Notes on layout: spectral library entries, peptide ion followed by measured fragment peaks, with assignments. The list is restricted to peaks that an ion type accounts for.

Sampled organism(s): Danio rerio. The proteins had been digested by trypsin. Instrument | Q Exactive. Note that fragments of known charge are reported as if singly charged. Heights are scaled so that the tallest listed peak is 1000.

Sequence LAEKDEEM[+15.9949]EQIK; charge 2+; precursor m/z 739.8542
[101.071, 34] (Imm-Q)
[102.055, 57] (Imm-E)
[129.102, 455] (y1-H2O)
[130.086, 93] (y1-NH3)
[147.113, 204] (y1)
[157.133, 177] (a2)
[185.128, 283] (b2)
[201.087, 21] (AE internal)
[240.134, 198] (EK-H2O internal)
[244.129, 16] (KD internal)
[258.108, 17] (EQ internal)
[258.145, 40] (EK internal)
[260.196, 96] (y2)
[314.170, 62] (b3)
[370.243, 16] (y3-H2O)
[371.231, 18] (y3-NH3)
[373.171, 25] (EKD internal)
[388.256, 34] (y3)
[442.267, 16] (b4)
[517.299, 25] (y4)
[539.285, 19] (b5-H2O)
[546.227, 16] (b9²⁺)
[557.292, 35] (b5)
[574.762, 20] (y9-NH3²⁺)
[600.332, 32] (y5-CH4SO)
[664.326, 42] (y5)
[674.805, 23] (y11-NH3²⁺)
[686.328, 24] (b6)
[793.377, 55] (y6)
[815.375, 24] (b7)
[858.415, 37] (y7-CH4SO)
[898.419, 15] (b8-CH4SO)
[922.417, 100] (y7)
[973.444, 188] (y8-CH4SO)
[1019.425, 22] (y8-H2O)
[1037.443, 239] (y8)
[1091.448, 36] (b9)
[1101.536, 141] (y9-CH4SO)
[1148.503, 22] (y9-NH3)
[1155.520, 15] (b10-CH4SO)
[1165.536, 328] (y9)
[1230.585, 59] (y10-CH4SO)
[1268.591, 17] (b11-CH4SO)
[1276.569, 79] (y10-H2O)
[1294.583, 101] (y10)
[1301.616, 70] (y11-CH4SO)
[1365.617, 226] (y11)
[1478.704, 1000] (parent)
Confidence in the match: 99%

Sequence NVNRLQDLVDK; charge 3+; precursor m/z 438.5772
[101.071, 129] (Imm-Q)
[129.102, 571] (y1-H2O)
[130.086, 420] (y1-NH3)
[147.113, 719] (y1)
[186.124, 1000] (a2)
[197.091, 127] (b2-NH3)
[214.118, 142] (b2)
[244.130, 115] (y2-H2O)
[262.140, 881] (y2)
[361.207, 354] (y3)
[474.293, 228] (y4)
[589.316, 207] (y5)
[700.353, 89] (y6-NH3)
[1083.577, 120] (y9-NH3)
[1100.604, 845] (y9)
[1199.669, 170] (y10)
Confidence in the match: 99%

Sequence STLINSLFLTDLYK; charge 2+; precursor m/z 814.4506
[120.081, 59] (Imm-F)
[129.102, 21] (y1-H2O)
[130.085, 31] (y1-NH3)
[147.113, 102] (y1)
[161.092, 80] (a2)
[171.076, 180] (b2-H2O)
[189.087, 234] (b2)
[197.129, 18] (TL-H2O internal)
[199.180, 139] (LI-CO internal)
[202.081, 45] (NS internal)
[215.138, 33] (TL internal)
[227.175, 44] (LI internal)
[228.135, 62] (IN internal)
[261.159, 36] (LF internal)
[284.160, 1000] (b3-H2O)
[297.156, 44] (INS-H2O internal)
[302.171, 359] (b3)
[310.174, 137] (y2)
[315.165, 90] (INS internal)
[330.167, 29] (LTD internal)
[341.215, 23] (LIN internal)
[348.192, 42] (SLF internal)
[387.260, 57] (a4)
[415.254, 74] (b4)
[423.258, 94] (y3)
[462.235, 63] (NSLF internal)
[477.233, 48] (FLTD internal)
[538.287, 114] (y4)
[621.323, 21] (y5-H2O)
[639.334, 244] (y5)
[752.415, 264] (y6)
[899.483, 446] (y7)
[1012.564, 149] (y8)
[1099.595, 249] (y9)
[1195.616, 123] (y10-H2O)
[1213.647, 698] (y10)
[1326.721, 262] (y11)
Confidence in the match: 99%